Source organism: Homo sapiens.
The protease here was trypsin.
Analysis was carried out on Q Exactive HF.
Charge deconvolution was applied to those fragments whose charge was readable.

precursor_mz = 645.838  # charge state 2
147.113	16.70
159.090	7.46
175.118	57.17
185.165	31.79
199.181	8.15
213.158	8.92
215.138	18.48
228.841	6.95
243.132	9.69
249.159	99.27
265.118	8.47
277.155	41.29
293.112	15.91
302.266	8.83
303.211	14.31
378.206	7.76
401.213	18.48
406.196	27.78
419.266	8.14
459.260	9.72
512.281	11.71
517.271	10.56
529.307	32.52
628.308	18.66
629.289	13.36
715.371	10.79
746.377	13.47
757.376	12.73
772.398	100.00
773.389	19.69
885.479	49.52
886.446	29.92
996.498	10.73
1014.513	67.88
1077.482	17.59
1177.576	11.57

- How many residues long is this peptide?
  The peptide has 11 residues.

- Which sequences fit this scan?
  LYELGGEPERK [0.99]

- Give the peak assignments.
  y(1) 147.113
y(2) 303.211
y(4) 529.307
y(6) 715.371
y(7) 772.398
y(8) 885.479
y(9) 1014.513
y(10) 1177.576
b(2) 277.155
b(3) 406.196
y(4)-17 512.281
y(9)-18 996.498
a(2) 249.159
a(3) 378.206
internal EL-28 215.138
internal EL 243.132
internal YE-28 265.118
internal YE 293.112

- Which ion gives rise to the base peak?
  At m/z 772.398 the ion is y(7), which denotes the last 7 residues (GGEPERK), charge 1+.

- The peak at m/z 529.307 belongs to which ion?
  The peak at m/z 529.307 is y(4): the last 4 residues (PERK), charge 1+.